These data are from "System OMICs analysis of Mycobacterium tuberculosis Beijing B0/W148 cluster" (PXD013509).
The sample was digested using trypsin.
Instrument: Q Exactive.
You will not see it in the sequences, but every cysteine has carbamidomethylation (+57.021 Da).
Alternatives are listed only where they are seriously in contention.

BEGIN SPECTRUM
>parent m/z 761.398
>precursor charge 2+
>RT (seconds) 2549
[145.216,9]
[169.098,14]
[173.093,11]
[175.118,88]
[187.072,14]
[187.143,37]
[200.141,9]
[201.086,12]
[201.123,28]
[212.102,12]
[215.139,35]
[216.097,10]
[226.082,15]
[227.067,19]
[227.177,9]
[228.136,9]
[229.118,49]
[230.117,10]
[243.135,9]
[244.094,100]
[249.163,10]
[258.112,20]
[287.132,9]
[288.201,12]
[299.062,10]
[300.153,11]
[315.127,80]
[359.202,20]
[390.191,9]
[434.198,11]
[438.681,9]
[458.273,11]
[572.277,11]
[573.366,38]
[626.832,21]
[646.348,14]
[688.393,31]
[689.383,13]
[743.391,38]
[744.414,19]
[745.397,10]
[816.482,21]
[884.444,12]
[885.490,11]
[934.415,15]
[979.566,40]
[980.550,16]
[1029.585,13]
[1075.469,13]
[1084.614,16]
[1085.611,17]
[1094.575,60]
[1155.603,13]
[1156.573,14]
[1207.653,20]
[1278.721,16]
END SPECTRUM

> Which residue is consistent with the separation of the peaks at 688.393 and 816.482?
Peak-to-peak difference 128.089; matches lysine (K), residue mass 128.095.

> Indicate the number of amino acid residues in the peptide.
Length: 13 residues.

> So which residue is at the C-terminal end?
It is arginine (R).

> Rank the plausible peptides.
DQAIDYKDTALLR (prob. 0.99)

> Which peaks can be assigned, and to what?
244.094 = b2, 175.118 = y1, 315.127 = b3, 1094.575 = y9, 229.118 = internal-ID, 979.566 = y8, 573.366 = y5, 688.393 = y6, 201.123 = internal-ID-CO, 816.482 = y7, 1207.653 = y10, 227.067 = b2-NH3, 226.082 = b2-H2O, 288.201 = y2, 300.153 = internal-AID, 216.097 = a2, 287.132 = a3

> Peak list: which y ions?
y1, y2, y5, y6, y7, y8, y9 and y10.